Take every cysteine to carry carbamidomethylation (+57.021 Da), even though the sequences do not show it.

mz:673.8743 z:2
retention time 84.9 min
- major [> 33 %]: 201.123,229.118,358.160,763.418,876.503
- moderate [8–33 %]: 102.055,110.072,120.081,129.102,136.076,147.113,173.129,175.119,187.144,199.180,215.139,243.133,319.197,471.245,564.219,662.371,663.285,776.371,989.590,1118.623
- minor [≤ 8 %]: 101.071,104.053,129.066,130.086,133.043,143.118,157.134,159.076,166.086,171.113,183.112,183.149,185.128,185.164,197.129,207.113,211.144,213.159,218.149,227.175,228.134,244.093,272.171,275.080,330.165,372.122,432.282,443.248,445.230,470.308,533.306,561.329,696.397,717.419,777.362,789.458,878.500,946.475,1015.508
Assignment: DLEIITTELTAK (secure)
Modifications: none
Precursor error: -0.0 ppm
Intensity explained: 68%
Cleavages seen: 10 of 11
Organism: Giardia intestinalis
Order not shown by the fragments: D1-L2
What each peak is: 102.055: immonium E | 129.102: y1-H2O | 130.086: y1-NH3 | 147.113: y1 | 187.144: int IT-CO | 197.129: int IT-H2O | 199.180: int II-CO | 201.123: a2 | 215.139: int IT | 218.149: y2 | 227.175: int II | 229.118: b2 | 243.133: int LE | 319.197: y3 | 330.165: a3 | 358.160: b3 | 432.282: y4 | 443.248: a4 | 445.230: int ITTE | 471.245: b4 | 561.329: y5 | 662.371: y6 | 763.418: y7 | 876.503: y8 | 989.590: y9 | 1118.623: y10

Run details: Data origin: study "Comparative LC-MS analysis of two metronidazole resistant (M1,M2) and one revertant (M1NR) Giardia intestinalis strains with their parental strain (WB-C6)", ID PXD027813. Taxon: Giardia lamblia ATCC 50803. Sample details: material: trophozoite cells; medium: TYI-S-33; strain: WB-C6; genotype: parental, metronidazole sensitive. The digest was prepared with trypsin. Instrument and fragmentation method: Q Exactive Plus, HCD.